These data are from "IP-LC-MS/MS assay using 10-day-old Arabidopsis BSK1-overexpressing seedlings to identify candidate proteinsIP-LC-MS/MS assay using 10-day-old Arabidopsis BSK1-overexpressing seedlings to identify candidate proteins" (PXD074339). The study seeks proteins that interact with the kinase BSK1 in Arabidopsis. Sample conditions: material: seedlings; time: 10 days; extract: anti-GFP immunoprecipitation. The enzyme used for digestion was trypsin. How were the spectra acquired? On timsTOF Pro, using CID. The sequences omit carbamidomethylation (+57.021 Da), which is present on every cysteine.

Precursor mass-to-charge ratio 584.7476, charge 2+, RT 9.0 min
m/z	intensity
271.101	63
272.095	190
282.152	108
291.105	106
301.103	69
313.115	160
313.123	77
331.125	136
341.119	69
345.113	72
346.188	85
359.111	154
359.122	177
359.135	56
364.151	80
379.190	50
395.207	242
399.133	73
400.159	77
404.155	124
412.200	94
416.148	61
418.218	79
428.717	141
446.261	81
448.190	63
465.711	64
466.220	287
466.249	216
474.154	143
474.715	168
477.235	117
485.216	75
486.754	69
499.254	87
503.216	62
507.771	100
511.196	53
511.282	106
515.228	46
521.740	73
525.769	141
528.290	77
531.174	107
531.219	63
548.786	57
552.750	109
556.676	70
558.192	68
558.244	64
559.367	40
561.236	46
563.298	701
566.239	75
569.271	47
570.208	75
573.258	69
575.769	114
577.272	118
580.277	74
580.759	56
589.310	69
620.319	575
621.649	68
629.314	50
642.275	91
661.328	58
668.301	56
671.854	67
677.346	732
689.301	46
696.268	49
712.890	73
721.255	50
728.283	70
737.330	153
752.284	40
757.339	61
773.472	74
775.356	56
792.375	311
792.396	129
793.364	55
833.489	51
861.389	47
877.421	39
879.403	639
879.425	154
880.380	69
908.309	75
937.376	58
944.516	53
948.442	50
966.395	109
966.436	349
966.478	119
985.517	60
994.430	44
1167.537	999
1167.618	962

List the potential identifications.
DSSSDGGPAYGR
How sure: 99%
Other candidates: none found

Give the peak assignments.
395.21 [y3+ +YGR], 466.25 [y4+ +A], 563.30 [y5+ +P], 620.32 [y6+ +G], 677.35 [y7+ +G], 792.38 [y8+ +D], 879.40 [y9+ +S], 966.44 [y10+ +S], 861.39 [y9-H2O+], 474.72 [y10-H2O++], 359.12 [b4-H2O+], 474.15 [b5-H2O+], 531.17 [b6-H2O+]